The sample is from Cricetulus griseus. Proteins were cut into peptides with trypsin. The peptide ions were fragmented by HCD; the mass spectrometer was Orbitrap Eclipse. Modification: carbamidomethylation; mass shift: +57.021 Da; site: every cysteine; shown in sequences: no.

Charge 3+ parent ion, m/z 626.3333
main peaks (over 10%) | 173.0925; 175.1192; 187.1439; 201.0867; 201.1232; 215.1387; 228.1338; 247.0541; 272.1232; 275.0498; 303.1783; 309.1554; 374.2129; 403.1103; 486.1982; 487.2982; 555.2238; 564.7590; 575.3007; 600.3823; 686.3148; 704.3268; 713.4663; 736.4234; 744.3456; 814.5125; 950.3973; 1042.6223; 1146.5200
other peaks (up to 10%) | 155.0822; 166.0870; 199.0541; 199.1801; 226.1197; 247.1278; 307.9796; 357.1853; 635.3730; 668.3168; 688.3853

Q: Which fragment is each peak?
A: y(1) = 175.1192; y(2) = 303.1783; y(3) = 374.2129; y(4) = 487.2982; y(5) = 600.3823; y(6) = 713.4663; y(7) = 814.5125; y(9) = 1042.6223; b(2) = 201.0867; b(3) = 272.1232; b(7) = 704.3268; b(9) = 950.3973; y(3)-NH3 = 357.1853; b(5)-H2O = 486.1982; b(7)-H2O = 686.3148; b(11)-H2O = 1146.5200; a(2) = 173.0925; LT-CO internal = 187.1439; SL internal = 201.1232; LT internal = 215.1387

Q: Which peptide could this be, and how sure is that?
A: EAAMTSLMDLTLLLAQR
Match probability: 99%
Other contenders: none found

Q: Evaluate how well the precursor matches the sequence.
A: Theory gives m/z 626.3339; the error is then -0.9 ppm.

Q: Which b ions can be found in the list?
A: b2, b3, b7 and b9.

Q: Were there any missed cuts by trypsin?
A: Missed sites: 0.

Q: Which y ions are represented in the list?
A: y1, y2, y3, y4, y5, y6, y7 and y9.